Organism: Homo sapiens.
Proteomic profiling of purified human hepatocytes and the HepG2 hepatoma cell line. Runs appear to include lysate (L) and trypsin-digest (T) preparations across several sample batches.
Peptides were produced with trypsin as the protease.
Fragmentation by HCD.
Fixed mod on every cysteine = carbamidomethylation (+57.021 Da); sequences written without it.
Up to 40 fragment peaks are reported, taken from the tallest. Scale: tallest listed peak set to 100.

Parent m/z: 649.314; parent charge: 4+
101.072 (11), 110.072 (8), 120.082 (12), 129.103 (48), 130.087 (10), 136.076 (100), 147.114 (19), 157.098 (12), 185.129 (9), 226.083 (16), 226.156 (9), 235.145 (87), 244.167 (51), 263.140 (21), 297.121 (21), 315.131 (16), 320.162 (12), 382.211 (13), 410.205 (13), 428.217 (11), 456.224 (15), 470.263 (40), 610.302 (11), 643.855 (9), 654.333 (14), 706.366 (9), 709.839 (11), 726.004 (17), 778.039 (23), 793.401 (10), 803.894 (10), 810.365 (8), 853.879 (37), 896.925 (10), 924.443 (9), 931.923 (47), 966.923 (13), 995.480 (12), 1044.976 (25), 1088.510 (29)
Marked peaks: 147.11 = y1 +K, 244.17 = y2 +P, 470.26 = y4 +PE, 1088.51 = y19++, 726.00 = y19+++, 778.04 = y21+++ +GV, 263.14 = b2 +YV, 320.16 = b3 +G, 129.10 = y1-H2O, 130.09 = y1-NH3, 226.16 = y2-H2O, 235.15 = a2, 157.10 = int(VG), 120.08 = immonium F, 136.08 = immonium Y
Matches: {"YVGVSSDSVGGFRYSERYDPEPK": "strong"}
Molecular formula: C115H168N30O39; Calculated mass: 2593.2085 Da; Matched intensity: 57%; Bond coverage: 6 of 22; From protein: Clathrin interactor 1 (CLINT1, Q14677); Taxon: Homo sapiens